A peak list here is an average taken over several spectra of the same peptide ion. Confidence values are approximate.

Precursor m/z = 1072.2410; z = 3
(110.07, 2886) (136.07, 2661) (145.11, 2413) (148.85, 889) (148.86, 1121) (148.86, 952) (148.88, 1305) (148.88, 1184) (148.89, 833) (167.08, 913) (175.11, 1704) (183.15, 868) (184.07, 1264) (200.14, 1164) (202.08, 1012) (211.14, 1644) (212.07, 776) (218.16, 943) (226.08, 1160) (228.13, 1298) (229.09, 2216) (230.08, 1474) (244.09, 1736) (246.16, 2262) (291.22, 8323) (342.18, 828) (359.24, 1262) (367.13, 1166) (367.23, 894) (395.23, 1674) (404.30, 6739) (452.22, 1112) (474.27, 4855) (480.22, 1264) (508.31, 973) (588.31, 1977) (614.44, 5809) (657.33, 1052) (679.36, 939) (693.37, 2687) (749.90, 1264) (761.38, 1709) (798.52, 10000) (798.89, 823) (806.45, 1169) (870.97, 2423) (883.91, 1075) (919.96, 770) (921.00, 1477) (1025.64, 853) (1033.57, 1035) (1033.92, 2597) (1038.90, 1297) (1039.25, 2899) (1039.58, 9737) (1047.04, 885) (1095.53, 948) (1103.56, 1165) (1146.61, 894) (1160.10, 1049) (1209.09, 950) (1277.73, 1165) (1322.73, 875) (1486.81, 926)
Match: (itraq4)-TIDNS(ph)NEVNK(itraq4)IIEVHDNIPSPIIK(itraq4)
Confidence in the match: 99%
Mods: an iTRAQ 4-plex tag on the N-terminus, phosphorylation on S5, an iTRAQ 4-plex tag on K10 and an iTRAQ 4-plex tag on K24
Chemical formula: C130[13C]9H233N35[15N]3O46P
Calculated mass: 3213.7012 Da
Share of listed intensity explained: 72%
Backbone bonds with an ion: 12 of 23
Order not fixed by the main ion series: S5-I11, I12-E13, H15-D16, N17-I18, P19-S20, P21-I22
Assignments: 291.22 = y(1) +K(itraq4), 404.30 = y(2) +I, 614.44 = y(4) +PI, 798.52 = y(6) +PS, 1025.64 = y(8) +NI, 1277.73 = y(10) +HD, 246.16 = b(1) +(itraq4)-T, 359.24 = b(2) +I, 474.27 = b(3) +D, 588.31 = b(4) +N, 798.89 = b(11)²⁺, 919.96 = b(13)²⁺ +IE, 1095.53 = b(16)²⁺ +VHD, 1209.09 = b(18)²⁺ +NI, 657.33 = b(5)-H3PO4, 693.37 = b(10)-H3PO4²⁺, 749.90 = b(11)-H3PO4²⁺, 806.45 = b(12)-H3PO4²⁺, 870.97 = b(13)-H3PO4²⁺, 1103.56 = b(17)-H3PO4²⁺, 1160.10 = b(18)-H3PO4²⁺, 218.16 = a(1), 1039.58 = prec-H3PO4³⁺, 183.15 = int. IP-CO, 200.14 = int. NI-CO, 202.08 = int. DN-CO, 211.14 = int. IP, 226.08 = int. NE-H2O, 228.13 = int. NI, 230.08 = int. DN, 244.09 = int. NE, 367.13 = int. HDN, 395.23 = int. IPSP, 480.22 = int. HDNI, 508.31 = int. PSPII, 110.07 = immonium H, 145.11 = intact tag

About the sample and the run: Source organism: Plasmodium falciparum. Fragmented using HCD.